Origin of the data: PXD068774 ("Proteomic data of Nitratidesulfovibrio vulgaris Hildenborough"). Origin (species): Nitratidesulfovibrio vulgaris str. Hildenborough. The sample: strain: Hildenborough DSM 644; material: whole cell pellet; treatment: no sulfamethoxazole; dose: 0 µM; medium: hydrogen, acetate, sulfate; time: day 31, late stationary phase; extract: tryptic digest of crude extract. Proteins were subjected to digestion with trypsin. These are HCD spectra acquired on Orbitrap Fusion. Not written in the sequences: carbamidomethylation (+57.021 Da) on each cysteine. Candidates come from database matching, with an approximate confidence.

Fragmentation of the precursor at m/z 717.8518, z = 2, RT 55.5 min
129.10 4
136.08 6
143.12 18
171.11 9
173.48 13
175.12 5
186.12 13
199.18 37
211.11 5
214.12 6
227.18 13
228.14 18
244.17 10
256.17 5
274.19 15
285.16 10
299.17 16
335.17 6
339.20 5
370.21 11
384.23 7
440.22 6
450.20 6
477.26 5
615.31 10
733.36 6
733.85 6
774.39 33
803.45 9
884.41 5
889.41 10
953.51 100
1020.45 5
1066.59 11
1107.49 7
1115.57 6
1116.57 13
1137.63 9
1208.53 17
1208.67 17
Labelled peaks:
129.10: y(1)-H2O+
186.12: y(2)-H2O+
199.18: a(2)+
227.18: b(2)+
335.17: y(3)+
440.22: internal DPNL
450.20: y(4)+
774.39: y(7)+
889.41: y(8)+
1020.45: y(9)+
1107.49: y(10)+
1208.53: y(11)+
What it could be:
* IITSMDPNLDMGK (0.99)
Chemical formula: C60H103N15O21S2; Theoretical neutral mass: 1433.6894 Da; Precursor error: -0.3 ppm; Share of listed intensity explained: 31%; Cleavages seen: 7 of 12; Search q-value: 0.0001; Protein's organism: Nitratidesulfovibrio vulgaris; Order not shown by the fragments: P7-L9, M11-K13
Looks chimeric with: VQAALPQLPEDVR/2 at m/z 718.40, with y(1)+ 175.12, b(2)+ 228.14, y(2)+ 274.19, b(3)+ 299.17, b(4)+ 370.21, y(5)+ 615.31, y(8)+ 953.51, y(9)+ 1066.59, y(10)+ 1137.63, y(11)+ 1208.67